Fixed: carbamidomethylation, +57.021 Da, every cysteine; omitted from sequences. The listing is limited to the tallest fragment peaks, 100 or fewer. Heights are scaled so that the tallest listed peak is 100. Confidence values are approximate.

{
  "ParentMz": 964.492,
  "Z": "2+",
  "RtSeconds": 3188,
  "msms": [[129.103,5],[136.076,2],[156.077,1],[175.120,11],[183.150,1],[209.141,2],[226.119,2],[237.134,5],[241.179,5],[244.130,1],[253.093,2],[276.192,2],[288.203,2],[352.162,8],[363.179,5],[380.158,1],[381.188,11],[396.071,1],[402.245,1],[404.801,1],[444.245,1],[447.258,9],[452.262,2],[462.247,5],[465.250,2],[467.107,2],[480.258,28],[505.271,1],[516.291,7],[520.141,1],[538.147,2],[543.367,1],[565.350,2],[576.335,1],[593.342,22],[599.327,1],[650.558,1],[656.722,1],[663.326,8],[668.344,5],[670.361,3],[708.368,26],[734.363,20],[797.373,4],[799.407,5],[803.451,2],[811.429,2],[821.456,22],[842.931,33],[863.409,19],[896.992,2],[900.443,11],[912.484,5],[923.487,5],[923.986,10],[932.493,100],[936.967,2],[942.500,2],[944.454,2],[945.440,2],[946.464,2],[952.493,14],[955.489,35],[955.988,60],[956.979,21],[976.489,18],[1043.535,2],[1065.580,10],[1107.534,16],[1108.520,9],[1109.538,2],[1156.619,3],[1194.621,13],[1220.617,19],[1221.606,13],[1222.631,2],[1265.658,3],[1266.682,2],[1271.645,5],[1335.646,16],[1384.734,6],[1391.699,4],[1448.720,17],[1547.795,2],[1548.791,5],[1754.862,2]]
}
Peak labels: 175.120 y_1 +R | 288.203 y_2 +L | 402.245 y_3 +N | 516.291 y_4 +N | 663.326 y_5 +M(+15.99) | 734.363 y_6 +A | 863.409 y_7 +E | 976.489 y_8 +L | 1107.534 y_9 +M | 1220.617 y_10 +L | 1335.646 y_11 +D | 1448.720 y_12 +L | 1547.795 y_13 +V | 842.931 y_14++ +H | 900.443 y_15++ +D | 244.130 b_2 +KD | 381.188 b_3 +H | 480.258 b_4 +V | 593.342 b_5 +L | 708.368 b_6 +D | 821.456 b_7 +L | 952.493 b_8 +M | 1065.580 b_9 +L | 1194.621 b_10 +E | 1265.658 b_11 +A | 599.327 y_5-CH4SO | 670.361 y_6-CH4SO | 799.407 y_7-CH4SO | 1043.535 y_9-CH4SO | 1156.619 y_10-CH4SO | 1271.645 y_11-CH4SO | 1384.734 y_12-CH4SO | 226.119 b_2-H2O | 363.179 b_3-H2O | 462.247 b_4-H2O | 452.262 a_4 | 565.350 a_5 | 932.493 precursor-CH4SO++ | 955.489 precursor-H2O++ | 955.988 precursor-NH3++ | 209.141 internal-HV-CO | 237.134 internal-HV | 253.093 internal-DH | 352.162 internal-DHV | 465.250 internal-DHVL
What it could be:
- KDHVLDLMLEAM(+15.99)NNLR | high
Elemental formula: C81H138N24O26S2 | Matched intensity: 81% | Bond coverage: 15 of 15 | From protein: Polypeptide N-acetylgalactosaminyltransferase 6 (GALNT6, Q8NCL4) | Residues: 50-65 | Taxon: Homo sapiens | Measured neutral mass: 1926.969 Da

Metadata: Material from Homo sapiens was analysed. The digest was prepared with trypsin. The method of fragmentation was HCD.